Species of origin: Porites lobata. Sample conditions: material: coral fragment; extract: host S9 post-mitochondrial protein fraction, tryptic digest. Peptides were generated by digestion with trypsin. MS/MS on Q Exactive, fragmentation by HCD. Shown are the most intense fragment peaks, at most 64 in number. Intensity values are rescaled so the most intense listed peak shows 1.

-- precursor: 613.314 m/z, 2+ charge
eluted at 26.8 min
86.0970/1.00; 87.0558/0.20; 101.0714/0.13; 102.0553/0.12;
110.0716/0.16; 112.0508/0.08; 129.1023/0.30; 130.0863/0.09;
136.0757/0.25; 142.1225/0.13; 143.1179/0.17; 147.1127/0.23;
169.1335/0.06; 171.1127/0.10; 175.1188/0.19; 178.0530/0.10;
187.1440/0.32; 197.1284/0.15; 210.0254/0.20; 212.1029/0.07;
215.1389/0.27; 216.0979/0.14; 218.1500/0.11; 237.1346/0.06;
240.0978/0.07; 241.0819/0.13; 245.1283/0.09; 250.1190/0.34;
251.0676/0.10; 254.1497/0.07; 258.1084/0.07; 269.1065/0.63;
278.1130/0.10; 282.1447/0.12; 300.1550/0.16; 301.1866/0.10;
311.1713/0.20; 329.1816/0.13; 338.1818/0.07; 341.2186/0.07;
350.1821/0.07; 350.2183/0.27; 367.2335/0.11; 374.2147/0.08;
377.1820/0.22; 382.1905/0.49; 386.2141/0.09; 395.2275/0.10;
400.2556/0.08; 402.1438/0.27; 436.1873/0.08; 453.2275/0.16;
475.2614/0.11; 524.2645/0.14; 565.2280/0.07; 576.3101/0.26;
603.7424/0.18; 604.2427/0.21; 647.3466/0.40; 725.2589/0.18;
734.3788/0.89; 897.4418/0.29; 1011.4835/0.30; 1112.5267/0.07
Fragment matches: y1 +R = 175.1188, y3 +AQ = 374.2147, y4 +T = 475.2614, y5 +T = 576.3101, y6 +A = 647.3466, y7 +S = 734.3788, y8 +Y = 897.4418, y9 +N = 1011.4835, y10 +T = 1112.5267, b2 +LT = 215.1389, b3 +N = 329.1816, b2-H2O = 197.1284, b3-H2O = 311.1713, a2 = 187.1440, a3 = 301.1866, TN internal = 216.0979, NY-CO internal = 250.1190, NY internal = 278.1130, L/I immonium = 86.0970, N immonium = 87.0558, Q immonium = 101.0714, Y immonium = 136.0757
Peptide: LTNYSATTAQR (confidence 99%)
Modified residues: none | Formula: C51H84N16O19 | Calculated mass: 1224.6099 Da | Intensity explained: 48% | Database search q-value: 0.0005 | Protein match: Coronin (PLOB_00017723, A0ABN8NI01) | Taxon: Porites lobata | Order taken from the database: A9-Q10